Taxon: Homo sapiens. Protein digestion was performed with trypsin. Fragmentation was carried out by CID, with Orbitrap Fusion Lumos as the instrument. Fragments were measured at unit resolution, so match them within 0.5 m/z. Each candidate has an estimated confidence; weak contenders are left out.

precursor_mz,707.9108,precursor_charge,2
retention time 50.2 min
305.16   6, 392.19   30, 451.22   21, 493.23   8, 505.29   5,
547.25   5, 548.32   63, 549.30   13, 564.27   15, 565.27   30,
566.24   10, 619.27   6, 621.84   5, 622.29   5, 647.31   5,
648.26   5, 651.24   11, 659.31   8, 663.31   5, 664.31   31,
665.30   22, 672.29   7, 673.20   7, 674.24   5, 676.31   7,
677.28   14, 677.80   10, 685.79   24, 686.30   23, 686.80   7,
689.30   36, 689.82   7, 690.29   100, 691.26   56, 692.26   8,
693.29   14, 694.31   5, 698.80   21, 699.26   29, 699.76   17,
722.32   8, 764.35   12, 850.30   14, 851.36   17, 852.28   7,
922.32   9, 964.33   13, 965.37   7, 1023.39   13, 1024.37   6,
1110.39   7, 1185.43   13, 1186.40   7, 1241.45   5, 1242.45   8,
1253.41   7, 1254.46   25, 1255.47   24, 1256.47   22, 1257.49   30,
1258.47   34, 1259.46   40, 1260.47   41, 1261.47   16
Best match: (+304.21)-STASAQNK(+304.21) (0.99)
Elemental formula: C47[13C]14H105N13[15N]4O20
Error: -0.2 ppm
Intensity explained: 25%
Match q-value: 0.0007
Taxon: Homo sapiens
Measured neutral mass: 1413.807 Da
Order not shown by the fragments: none
Annotated peaks:
392.19,b1
451.22,y1
493.23,b2
564.27,b3
565.27,y2
566.24,y2 M+1
651.24,b4
676.31,y3-NH3
693.29,y3
698.80,parent-H2O^2
722.32,b5
764.35,y4
850.30,b6
851.36,y5
852.28,y5 M+1
922.32,y6
964.33,b7
965.37,b7 M+1
1023.39,y7
1024.37,y7 M+1